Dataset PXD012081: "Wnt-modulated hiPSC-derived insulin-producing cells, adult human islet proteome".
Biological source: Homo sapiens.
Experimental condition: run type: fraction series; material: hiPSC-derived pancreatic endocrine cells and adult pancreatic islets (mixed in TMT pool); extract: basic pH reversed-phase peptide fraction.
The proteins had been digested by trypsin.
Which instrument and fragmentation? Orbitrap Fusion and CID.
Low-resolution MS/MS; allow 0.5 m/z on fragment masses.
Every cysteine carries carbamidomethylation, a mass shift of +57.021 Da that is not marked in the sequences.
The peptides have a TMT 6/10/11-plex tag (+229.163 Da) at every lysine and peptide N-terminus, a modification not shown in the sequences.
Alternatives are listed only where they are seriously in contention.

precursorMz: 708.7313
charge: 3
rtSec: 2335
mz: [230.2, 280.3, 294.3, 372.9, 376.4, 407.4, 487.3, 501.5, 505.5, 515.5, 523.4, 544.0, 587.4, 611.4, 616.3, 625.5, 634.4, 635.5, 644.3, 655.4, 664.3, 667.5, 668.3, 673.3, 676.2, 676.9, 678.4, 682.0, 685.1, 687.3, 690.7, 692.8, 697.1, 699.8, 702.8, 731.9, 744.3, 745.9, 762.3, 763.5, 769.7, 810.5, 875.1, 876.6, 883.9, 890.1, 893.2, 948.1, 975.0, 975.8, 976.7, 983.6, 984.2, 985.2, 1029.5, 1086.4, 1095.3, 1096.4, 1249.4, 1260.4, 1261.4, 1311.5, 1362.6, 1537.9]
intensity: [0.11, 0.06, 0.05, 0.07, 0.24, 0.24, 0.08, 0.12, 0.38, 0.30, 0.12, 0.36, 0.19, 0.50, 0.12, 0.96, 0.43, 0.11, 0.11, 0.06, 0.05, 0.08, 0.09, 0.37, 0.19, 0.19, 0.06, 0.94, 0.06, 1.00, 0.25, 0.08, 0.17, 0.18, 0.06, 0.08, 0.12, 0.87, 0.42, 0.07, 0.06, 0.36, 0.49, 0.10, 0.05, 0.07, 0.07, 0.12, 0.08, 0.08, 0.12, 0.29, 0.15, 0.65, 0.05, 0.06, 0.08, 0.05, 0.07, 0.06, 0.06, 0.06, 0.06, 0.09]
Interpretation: KPESEGYLQEEK
P(correct): 0.99
Other contenders: -
Modifications: only the fixed ones | Formula: C86[13C]12H157N18[15N]3O30 | Calculated monoisotopic mass: 2123.1719 Da | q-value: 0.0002 | Taxon: Homo sapiens
Fragment assignments: y1 = 376.4, y2 = 505.5, y3 = 634.4, y4 = 762.3, y9 = 1311.5, y11 = 1537.9, y11++ = 769.7, b1 = 587.4, b1++ = 294.3, b3++ = 407.4, b5 = 1029.5, b5++ = 515.5, b6 = 1086.4, b6++ = 544.0, b7++ = 625.5, b8 = 1362.6, b8++ = 682.0, b9++ = 745.9, b10++ = 810.5, b11++ = 875.1, y2-H2O = 487.3, y4-H2O = 744.3, b2-NH3 = 667.5, y3-H2O or b7-H2O++ = 616.3, p-H2O+++ = 702.8, y3 M+1 = 635.5